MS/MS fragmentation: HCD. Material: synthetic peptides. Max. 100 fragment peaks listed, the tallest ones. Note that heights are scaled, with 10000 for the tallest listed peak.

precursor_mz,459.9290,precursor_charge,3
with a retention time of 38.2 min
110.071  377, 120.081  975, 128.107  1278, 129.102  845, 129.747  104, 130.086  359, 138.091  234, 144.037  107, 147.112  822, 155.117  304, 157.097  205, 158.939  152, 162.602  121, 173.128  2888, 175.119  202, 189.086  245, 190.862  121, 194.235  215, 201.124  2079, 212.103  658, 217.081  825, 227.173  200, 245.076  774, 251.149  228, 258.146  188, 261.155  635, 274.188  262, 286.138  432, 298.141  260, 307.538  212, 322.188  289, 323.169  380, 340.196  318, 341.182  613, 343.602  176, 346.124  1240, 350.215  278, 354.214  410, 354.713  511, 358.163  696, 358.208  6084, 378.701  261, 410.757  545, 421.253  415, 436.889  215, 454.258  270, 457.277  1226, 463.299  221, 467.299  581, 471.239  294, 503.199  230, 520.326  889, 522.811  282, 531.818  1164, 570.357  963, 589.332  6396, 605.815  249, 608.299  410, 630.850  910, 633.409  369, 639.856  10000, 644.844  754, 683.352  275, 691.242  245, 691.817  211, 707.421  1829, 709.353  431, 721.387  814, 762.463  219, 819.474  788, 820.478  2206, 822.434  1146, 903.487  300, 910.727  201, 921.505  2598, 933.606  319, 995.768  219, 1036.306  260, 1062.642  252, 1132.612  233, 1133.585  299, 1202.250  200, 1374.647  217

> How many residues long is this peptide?
Its length is 12 residues.

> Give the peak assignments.
639.856,y11^2+
589.332,y10^2+
358.208,y3
173.128,a2
921.505,b8
201.124,b2
707.421,y6
346.124,internal TDE
457.277,y4
531.818,y9^2+
570.357,y5
630.850,y11-18^2+
129.102,y1-18
217.081,internal TD
147.112,y1
245.076,internal DE
358.163,internal DEI
212.103,internal PN
261.155,y2
341.182,y3-17
467.299,y8^2+
410.757,y7^2+
354.214,y6^2+
110.071,imm(H)
130.086,y1-17
340.196,y3-18
903.487,b8-18
522.811,y9-18^2+
454.258,p-17^3+
298.141,b3-18
1062.642,y9
189.086,internal TD-28
251.149,internal LH

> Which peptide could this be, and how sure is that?
VTDEILHLVPNK
ID confidence: very strong
Lower-ranked matches: -

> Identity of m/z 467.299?
The annotation at m/z 467.299 is y8^2+, which stands for the last 8 residues (ILHLVPNK), charge 2+.